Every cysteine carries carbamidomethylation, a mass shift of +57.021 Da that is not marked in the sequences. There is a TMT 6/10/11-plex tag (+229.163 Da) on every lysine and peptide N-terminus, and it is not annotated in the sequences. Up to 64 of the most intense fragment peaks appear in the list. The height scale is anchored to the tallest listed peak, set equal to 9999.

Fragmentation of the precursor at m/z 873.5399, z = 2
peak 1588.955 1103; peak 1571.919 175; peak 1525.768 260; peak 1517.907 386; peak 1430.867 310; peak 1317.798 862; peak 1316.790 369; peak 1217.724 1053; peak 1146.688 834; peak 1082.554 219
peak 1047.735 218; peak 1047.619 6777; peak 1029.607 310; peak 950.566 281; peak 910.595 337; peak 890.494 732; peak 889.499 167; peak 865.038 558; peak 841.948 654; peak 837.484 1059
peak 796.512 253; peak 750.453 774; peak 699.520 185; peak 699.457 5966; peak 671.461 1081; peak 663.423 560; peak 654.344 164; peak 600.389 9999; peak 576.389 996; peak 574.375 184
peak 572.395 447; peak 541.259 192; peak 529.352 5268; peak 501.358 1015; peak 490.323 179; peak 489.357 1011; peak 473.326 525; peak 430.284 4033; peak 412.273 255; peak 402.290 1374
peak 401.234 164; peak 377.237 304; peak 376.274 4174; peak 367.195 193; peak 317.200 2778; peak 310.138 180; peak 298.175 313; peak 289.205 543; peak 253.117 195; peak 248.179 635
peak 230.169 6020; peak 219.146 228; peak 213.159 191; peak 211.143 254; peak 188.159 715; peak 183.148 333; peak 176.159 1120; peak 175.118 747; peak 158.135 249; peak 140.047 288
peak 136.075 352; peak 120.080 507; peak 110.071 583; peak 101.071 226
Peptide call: SLVAVPLSSSSIK - 99%
PTMs: only the fixed ones | Elemental formula: C73[13C]8H142N16[15N]2O23 | Intensity explained: 81% | Bonds covered: 12 of 12 | Source protein: Neogenin/DCC (A0A0A7LUI7) | Position in protein: 563-575 | Organism: Nematostella vectensis | Order taken from the database: none
Ions assigned: 183.148 is internal PL-CO; 211.143 is internal PL; 213.159 is internal LV; 230.169 is tag ion; 289.205 is a1; 298.175 is internal PLS; 317.200 is b1; 376.274 is y1; 402.290 is a2; 412.273 is b2-H2O; 430.284 is b2; 489.357 is y2; 501.358 is a3; 529.352 is b3; 572.395 is a4; 576.389 is y3; 600.389 is b4; 663.423 is y4; 671.461 is a5; 699.457 is b5; 750.453 is y5; 796.512 is b6; 837.484 is y6; 950.566 is y7; 1029.607 is y8-H2O; 1047.619 is y8; 1146.688 is y9; 1217.724 is y10; 1316.790 is y11

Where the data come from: The sample is from Nematostella vectensis. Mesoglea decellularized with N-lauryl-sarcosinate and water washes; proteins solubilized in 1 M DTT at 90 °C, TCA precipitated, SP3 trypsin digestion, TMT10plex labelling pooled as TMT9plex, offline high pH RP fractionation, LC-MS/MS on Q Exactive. The digestion used trypsin. Instrument = Q Exactive.